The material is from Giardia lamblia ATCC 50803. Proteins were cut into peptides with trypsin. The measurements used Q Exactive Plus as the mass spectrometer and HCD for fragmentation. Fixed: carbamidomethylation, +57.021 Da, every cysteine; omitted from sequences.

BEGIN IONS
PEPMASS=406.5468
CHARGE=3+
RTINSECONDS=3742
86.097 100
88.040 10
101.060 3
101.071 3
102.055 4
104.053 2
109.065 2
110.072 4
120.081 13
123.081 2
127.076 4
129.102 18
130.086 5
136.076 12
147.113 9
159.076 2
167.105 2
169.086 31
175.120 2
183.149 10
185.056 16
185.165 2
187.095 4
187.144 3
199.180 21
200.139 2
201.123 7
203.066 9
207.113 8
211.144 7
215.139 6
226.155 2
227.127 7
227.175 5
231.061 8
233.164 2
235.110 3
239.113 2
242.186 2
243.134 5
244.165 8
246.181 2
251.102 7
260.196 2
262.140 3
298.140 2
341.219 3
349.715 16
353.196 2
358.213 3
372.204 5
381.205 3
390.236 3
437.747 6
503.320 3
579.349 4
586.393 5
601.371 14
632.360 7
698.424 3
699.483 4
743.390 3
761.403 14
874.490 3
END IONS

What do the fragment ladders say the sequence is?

Precursor m/z 406.5468, charge 3+, neutral mass 1216.619 Da.

Start at 19.018 (water plus a proton) and follow the y series from the C-terminus:
y1 147.113: +128.095 = K
y2 262.140: +115.027 = D
y3 390.236: +128.096 = K
y4 503.320: +113.084 = L/I
y5 632.360: +129.040 = E
y6 761.403: +129.043 = E
y7 874.490: +113.087 = L/I
Final y -> MH+: 343.14 = a stretch that the mass alone does not identify

Combined: [gap 343.14]LEELKDK. These steps give only the mass of each gap. Any L could be I.

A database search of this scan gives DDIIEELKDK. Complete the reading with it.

DDI weighs 343.138, for the gap of 343.14.
Calculated mass 1216.619 Da; observed 1216.619 Da.

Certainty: almost certain, 99%
Peak assignments: 86.097 [imm. L/I], 88.040 [a1], 102.055 [imm. E], 129.102 [y1-H2O], 130.086 [y1-NH3], 147.113 [y1], 203.066 [a2], 231.061 [b2], 262.140 [y2], 372.204 [y6-H2O^2], 381.205 [y6^2], 390.236 [y3], 437.747 [y7^2], 503.320 [y4], 632.360 [y5], 743.390 [y6-H2O], 761.403 [y6], 874.490 [y7]